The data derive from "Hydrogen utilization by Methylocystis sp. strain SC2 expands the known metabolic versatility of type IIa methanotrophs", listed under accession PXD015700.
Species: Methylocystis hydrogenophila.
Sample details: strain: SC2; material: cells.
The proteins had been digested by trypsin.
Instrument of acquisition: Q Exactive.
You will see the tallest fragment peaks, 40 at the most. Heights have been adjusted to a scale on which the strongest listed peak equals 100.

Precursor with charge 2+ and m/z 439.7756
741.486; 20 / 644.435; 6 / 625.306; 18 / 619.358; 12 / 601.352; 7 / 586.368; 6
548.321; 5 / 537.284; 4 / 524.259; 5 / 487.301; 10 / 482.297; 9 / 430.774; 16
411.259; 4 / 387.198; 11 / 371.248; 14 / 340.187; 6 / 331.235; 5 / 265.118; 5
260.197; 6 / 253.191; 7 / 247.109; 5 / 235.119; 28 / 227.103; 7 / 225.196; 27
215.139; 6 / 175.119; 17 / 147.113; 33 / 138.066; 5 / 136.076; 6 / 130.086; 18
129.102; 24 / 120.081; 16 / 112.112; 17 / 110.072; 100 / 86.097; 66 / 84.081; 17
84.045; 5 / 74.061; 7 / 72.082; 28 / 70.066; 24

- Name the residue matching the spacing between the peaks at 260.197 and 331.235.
  Difference 71.038, in line with alanine (A) (residue mass 71.037).

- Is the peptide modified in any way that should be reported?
  None.

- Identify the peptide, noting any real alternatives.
  HPTLVAIK, probability 99%

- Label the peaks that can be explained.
  110.07 -> Imm-H, 86.10 -> Imm-L/I, 147.11 -> y1, 235.12 -> b2, 72.08 -> Imm-V, 70.07 -> Imm-P, 129.10 -> y1-18, 741.49 -> y7, 130.09 -> y1-17, 84.08 -> Imm-K-17, 430.77 -> precursor-18^2, 371.25 -> y7^2, 619.36 -> b6, 482.30 -> internal-PTLVA, 601.35 -> b6-18, 74.06 -> Imm-T, 644.44 -> y6, 260.20 -> y2, 215.14 -> internal-TL, 548.32 -> b5, 331.24 -> y3, 411.26 -> internal-PTLV

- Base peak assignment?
  The ion Imm-H gives the peak at m/z 110.072; it corresponds to the immonium ion of histidine.

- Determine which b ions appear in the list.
  b2, b5 and b6.

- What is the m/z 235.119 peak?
  What appears at m/z 235.119 is b2, namely the first 2 residues (HP), charge 1+.